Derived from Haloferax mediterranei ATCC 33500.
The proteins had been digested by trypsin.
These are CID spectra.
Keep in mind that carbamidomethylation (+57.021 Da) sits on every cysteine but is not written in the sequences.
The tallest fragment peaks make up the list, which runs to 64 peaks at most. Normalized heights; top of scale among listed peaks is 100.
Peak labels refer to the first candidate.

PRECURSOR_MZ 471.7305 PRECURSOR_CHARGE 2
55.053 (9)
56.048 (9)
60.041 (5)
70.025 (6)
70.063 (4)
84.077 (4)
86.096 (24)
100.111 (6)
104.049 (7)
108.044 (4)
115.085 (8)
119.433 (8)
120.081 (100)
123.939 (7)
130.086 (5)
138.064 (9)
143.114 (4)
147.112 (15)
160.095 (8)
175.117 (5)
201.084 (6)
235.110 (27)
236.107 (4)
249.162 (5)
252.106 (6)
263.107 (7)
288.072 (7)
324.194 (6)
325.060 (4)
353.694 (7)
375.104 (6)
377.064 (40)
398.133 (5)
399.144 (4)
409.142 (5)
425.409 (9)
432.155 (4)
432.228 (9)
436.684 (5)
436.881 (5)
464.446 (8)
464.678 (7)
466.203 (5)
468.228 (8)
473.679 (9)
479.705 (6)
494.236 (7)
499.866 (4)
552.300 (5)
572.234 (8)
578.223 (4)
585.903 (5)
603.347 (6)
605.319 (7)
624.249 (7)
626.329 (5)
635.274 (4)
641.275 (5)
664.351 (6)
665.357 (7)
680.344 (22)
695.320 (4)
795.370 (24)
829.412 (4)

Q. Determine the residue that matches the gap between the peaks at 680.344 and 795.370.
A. Observed 115.026, residue mass 115.027, matched to aspartate (D).

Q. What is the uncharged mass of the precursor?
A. 941.446 Da, obtained as 2 × (m/z − 1.00728).

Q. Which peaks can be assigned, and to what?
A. imm F = 120.081; y1-NH3 = 130.086; y1 = 147.112; a2 = 235.110; b2 = 263.107; b4 = 578.223; y5 = 680.344; y6 = 795.370

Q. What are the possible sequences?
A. FDEWFAK
Match confidence: fairly high
Other possibilities: none

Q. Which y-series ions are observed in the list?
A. y1, y5 and y6.